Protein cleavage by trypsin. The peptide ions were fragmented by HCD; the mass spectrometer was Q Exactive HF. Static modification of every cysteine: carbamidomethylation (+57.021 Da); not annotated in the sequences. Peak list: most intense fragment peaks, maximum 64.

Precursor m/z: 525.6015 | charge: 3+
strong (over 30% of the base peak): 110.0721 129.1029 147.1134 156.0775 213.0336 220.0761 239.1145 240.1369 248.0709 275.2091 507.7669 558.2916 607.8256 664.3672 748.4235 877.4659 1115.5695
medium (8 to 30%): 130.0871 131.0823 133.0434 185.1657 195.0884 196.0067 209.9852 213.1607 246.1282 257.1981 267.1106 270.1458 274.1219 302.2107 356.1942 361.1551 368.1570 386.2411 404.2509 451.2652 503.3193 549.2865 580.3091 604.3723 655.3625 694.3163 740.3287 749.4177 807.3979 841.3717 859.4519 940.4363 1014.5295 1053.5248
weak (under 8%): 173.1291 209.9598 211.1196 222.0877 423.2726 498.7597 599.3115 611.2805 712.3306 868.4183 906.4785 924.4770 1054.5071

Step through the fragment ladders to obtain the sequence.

Precursor record: m/z 525.6015 | charge 3+ | neutral mass 1573.783 Da.

y ions in order from the C-terminus, measured from water plus a proton (19.018):
y1 147.1134: +128.0956 = K
y2 275.2091: +128.0957 = K
y3 404.2509: +129.0418 = E
y4 503.3193: +99.0684 = V
y5 604.3723: +101.0530 = T
y7 748.4235: +144.0512 = possibly G + S
y8 877.4659: +129.0424 = E
y9 1014.5295: +137.0636 = H
y10 1115.5695: +101.0400 = T
From the last y ion to the intact peptide (MH+): 459.22 = residues not identified by this step

Stepping through the b ions from the N-terminus, beginning from a proton (1.007):
b2 248.0709: +247.0636 = possibly C(+57.02) + S
b3 361.1551: +113.0842 = L/I

b 361.1551 plus y 1115.5695 differs from the neutral mass plus two protons by 99.07 = V

From these steps alone: [gap 247.0636]LVTHE[gap 144.0512]TVEKK. L stands for leucine or isoleucine, which have the same mass.

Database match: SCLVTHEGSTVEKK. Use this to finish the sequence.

247.0636 Da is SC(cam), whose residues add up to 247.063.
144.0512 Da is GS, whose residues add up to 144.053.
Whole peptide: calculated 1573.777 Da, measured 1573.783.

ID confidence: near certain
Annotation: 147.1134 (y1), 275.2091 (y2), 404.2509 (y3), 503.3193 (y4), 604.3723 (y5), 748.4235 (y7), 877.4659 (y8), 1014.5295 (y9), 507.7669 (y9(2+)), 1115.5695 (y10), 558.2916 (y10(2+)), 607.8256 (y11(2+)), 664.3672 (y12(2+)), 248.0709 (b2), 361.1551 (b3), 129.1029 (y1-H2O), 130.0871 (y1-NH3), 257.1981 (y2-H2O), 386.2411 (y3-H2O), 859.4519 (y8-H2O), 498.7597 (y9-H2O(2+)), 549.2865 (y10-H2O(2+)), 599.3115 (y11-NH3(2+)), 655.3625 (y12-H2O(2+)), 220.0761 (a2), 185.1657 (internal LV-CO), 211.1196 (internal TH-CO), 213.1607 (internal LV), 239.1145 (internal TH), 246.1282 (internal CL-CO), 267.1106 (internal HE), 274.1219 (internal CL), 368.1570 (internal THE), 451.2652 (internal LVTH), 110.0721 (immonium H), 133.0434 (immonium C(cam))